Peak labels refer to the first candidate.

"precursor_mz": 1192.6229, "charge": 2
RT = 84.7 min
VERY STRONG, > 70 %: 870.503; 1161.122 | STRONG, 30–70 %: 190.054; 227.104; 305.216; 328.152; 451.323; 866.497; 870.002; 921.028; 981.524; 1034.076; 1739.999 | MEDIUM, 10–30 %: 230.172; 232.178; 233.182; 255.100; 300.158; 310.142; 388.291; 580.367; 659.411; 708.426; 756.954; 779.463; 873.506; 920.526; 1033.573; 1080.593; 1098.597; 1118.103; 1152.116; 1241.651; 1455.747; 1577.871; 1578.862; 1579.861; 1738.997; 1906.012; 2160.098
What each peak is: 451.323 is y_1+ +K(tmtpro), 580.367 is y_2+ +E, 708.426 is y_3+ +Q, 779.463 is y_4+ +A, 866.497 is y_5+ +S, 981.524 is y_6+ +D, 1080.593 is y_7+ +V, 756.954 is y_8++ +K(tmtpro), 1738.997 is y_10+ +PE, 870.002 is y_10++, 920.526 is y_11++ +T, 1033.573 is y_13++ +PE, 190.054 is b_1+ +(ac)-M(ox), 255.100 is b_2-CH4SO+, 310.142 is PET-H2O internal, 328.152 is PET internal, 659.411 is PEK(tmtpro) internal, 873.506 is PEK(tmtpro)VD internal, 305.216 is intact tag
Sequence: (ac)-M(ox)EPETPEK(tmtpro)VDSAQEK(tmtpro)
P(correct): 99%
Modified residues: acetylation on the N-terminus, oxidation on M1, a TMTpro tag on K8 and a TMTpro tag on K15
Calculated mass: 2383.2074 Da
Explained intensity: 45%
Observed mass: 2383.231 Da
Residues whose order the peaks leave open: P3-E4, P6-E7

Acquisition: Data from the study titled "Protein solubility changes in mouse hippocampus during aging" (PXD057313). The analysed material came from Mus musculus. Conditions of this sample: run type: fraction series; material: hippocampus; fraction: 11. The protease used was trypsin. MS instrument: Orbitrap Exploris 480 | fragmentation: HCD.